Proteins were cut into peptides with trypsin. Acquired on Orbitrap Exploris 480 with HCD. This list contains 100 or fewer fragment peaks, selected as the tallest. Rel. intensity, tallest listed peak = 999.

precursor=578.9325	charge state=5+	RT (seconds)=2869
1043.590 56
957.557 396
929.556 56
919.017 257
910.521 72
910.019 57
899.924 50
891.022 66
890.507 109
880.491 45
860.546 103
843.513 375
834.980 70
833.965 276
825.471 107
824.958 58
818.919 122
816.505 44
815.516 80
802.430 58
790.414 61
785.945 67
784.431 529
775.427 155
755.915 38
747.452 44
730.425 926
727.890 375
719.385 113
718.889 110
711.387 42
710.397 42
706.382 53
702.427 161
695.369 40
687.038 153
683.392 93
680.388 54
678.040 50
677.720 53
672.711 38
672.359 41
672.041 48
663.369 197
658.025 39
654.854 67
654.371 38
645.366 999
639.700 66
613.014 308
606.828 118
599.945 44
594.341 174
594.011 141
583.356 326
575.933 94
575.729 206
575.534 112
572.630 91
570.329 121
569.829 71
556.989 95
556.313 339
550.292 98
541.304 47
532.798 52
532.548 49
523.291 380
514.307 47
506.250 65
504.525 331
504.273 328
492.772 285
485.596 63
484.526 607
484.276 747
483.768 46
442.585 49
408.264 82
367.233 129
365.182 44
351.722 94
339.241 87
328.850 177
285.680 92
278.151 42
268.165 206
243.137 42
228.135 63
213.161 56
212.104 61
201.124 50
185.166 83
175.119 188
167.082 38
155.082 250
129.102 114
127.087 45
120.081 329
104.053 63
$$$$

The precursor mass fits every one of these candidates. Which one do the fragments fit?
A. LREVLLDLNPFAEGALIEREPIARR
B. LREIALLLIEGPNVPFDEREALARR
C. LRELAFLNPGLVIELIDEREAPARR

Best fit: C

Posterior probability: 0.99
Assignments:
120.081 F immonium
127.087 b2-NH3 2+
155.082 int PG
175.119 y1
185.166 int LV-CO
212.104 int NP
213.161 int LV
228.135 int LN
268.165 int PGL
285.680 y5 2+
328.850 y8 3+
367.233 int PGLV
442.585 y11 3+
483.768 y8-H2O 2+
485.596 y12 3+
492.772 y8 2+
523.291 y13 3+
550.292 y9 2+
556.313 b10 2+
575.534 precursor-NH3 5+
583.356 b5
594.011 y15 3+
594.341 y15 3+ isotope
606.828 y10 2+
613.014 y16 3+
645.366 y17 3+
654.371 y11-H2O 2+
654.854 y11-NH3 2+
663.369 y11 2+
702.427 a6
718.889 y12-H2O 2+
719.385 y12-NH3 2+
727.890 y12 2+
730.425 b6
775.427 y13-H2O 2+
784.431 y13 2+
815.516 a7
824.958 y14-H2O 2+
833.965 y14 2+
843.513 b7
890.507 y15 2+
910.019 y16-H2O 2+
910.521 y16-H2O 2+ isotope
919.017 y16 2+
929.556 a8
957.557 b8